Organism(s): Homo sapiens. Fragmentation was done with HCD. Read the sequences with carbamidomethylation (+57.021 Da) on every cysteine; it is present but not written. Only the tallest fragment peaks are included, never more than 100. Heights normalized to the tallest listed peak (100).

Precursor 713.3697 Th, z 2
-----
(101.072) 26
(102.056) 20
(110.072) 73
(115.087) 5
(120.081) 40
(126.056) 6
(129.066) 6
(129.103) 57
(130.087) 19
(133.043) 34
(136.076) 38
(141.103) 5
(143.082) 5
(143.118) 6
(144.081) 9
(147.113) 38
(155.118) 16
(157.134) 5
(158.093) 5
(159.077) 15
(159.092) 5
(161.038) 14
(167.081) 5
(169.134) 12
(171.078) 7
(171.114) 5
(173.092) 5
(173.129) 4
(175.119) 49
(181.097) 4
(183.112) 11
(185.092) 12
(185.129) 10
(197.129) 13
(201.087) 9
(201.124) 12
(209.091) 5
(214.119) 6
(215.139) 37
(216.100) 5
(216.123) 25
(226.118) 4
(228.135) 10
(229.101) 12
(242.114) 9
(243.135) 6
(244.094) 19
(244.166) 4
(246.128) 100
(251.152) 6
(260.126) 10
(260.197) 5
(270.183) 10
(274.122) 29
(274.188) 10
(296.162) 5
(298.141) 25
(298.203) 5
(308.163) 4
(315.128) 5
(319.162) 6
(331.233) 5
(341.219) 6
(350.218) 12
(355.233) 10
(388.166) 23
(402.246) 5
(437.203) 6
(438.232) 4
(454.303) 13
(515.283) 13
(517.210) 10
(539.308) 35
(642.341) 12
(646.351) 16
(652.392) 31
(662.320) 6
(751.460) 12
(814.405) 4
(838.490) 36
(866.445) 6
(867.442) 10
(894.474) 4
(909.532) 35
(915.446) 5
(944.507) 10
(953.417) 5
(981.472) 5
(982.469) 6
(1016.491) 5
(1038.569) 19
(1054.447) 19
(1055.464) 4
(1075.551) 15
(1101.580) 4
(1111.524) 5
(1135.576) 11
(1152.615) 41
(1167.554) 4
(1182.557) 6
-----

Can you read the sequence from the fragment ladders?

Precursor m/z 713.3697 at 2+ works out to 1424.725 Da neutral mass.

y ladder as read from the C-terminus, with water plus a proton (19.018) as the base:
y1 175.119: +156.101 = R
y3 402.246: +227.127 = perhaps A + R, or L/I + N, or Q + V (order unknown)
y4 539.308: +137.062 = H
y5 652.392: +113.084 = L/I
y6 751.460: +99.068 = V
y7 838.490: +87.030 = S
y8 909.532: +71.042 = A
y9 1038.569: +129.037 = E
y10 1152.615: +114.046 = N
From: last y ion; to: whole peptide (MH+); difference: 273.12 = perhaps C(+57.02) + L/I, or S + W (order unknown)

In the b series, reading runs from the N-terminus and begins at a proton (1.007):
b2 274.122: +273.115 = perhaps C(+57.02) + L/I, or S + W (order unknown)
b3 388.166: +114.044 = N
b4 517.210: +129.044 = E

Reading, N- to C-terminus: <273.115>NEASVLH<227.127>R (unresolved stretches are given as masses). L is written for L/I.

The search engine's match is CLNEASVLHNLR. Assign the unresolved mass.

C[+57.0215]L accounts for the 273.115 gap (calc. 273.115).
NL accounts for the 227.127 gap (calc. 227.127).
Peptide mass: 1424.719 Da (calculated).

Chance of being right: 0.99
Peak labels: imm. E 102.056, imm. H 110.072, a(1) 133.043, y(1)-NH3 158.093, y(1) 175.119, a(2) 246.128, b(2) 274.122, int. NEA 315.128, int. VLH 350.218, b(3) 388.166, y(3) 402.246, b(4) 517.210, y(4) 539.308, y(5) 652.392, y(6) 751.460, y(7) 838.490, y(8) 909.532, y(9) 1038.569, y(10)-NH3 1135.576, y(10) 1152.615